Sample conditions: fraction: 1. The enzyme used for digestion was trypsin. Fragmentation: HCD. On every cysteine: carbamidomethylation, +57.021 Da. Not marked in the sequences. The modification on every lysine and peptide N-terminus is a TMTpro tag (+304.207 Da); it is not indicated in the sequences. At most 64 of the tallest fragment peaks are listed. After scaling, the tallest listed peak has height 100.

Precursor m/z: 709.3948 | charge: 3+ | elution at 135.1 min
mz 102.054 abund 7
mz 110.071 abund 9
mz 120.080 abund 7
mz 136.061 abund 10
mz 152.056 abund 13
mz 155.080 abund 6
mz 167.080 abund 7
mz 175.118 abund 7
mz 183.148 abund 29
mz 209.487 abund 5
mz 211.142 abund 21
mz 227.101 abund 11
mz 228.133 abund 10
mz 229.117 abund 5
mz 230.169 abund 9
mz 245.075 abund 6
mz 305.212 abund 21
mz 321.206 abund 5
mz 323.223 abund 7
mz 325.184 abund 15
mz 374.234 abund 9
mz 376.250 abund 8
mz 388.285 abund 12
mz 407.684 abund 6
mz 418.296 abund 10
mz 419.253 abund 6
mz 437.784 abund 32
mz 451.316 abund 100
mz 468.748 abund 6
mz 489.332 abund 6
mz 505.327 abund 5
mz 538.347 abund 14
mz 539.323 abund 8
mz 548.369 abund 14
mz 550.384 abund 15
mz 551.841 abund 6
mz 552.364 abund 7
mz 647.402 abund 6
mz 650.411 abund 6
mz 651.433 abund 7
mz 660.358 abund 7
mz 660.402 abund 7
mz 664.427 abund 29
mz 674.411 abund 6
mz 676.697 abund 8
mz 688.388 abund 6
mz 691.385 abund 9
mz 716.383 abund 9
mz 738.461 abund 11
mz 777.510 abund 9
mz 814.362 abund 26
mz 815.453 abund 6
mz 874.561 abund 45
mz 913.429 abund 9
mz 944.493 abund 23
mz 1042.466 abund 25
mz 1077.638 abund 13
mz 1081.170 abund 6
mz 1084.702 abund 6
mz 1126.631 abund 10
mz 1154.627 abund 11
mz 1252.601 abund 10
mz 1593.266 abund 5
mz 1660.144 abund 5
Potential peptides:
* S(+79.97)GDGIVEPIPLNVK, 95%
Mods: phosphorylation on S1; Elemental formula: C80[13C]14H159N18[15N]4O30P; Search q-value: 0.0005; Observed mass: 2125.163 Da; Order not fixed by the main ion series: S1-I5, P8-I9
Peak identities: 102.054 is immonium E, 183.148 is int(PI-CO), 211.142 is int(PI), 227.101 is int(EP), 228.133 is int(LN), 229.117 is int(VE), 305.212 is intact tag, 325.184 is int(PLN), 437.784 is y5 2+, 451.316 is y1, 550.384 is y2, 647.402 is y3-NH3, 664.427 is y3, 716.383 is b5-H3PO4, 777.510 is y4, 814.362 is b5, 815.453 is b6-H3PO4, 874.561 is y5, 913.429 is b6, 944.493 is b7-H3PO4, 1042.466 is b7, 1084.702 is y7, 1154.627 is b9-H3PO4, 1252.601 is b9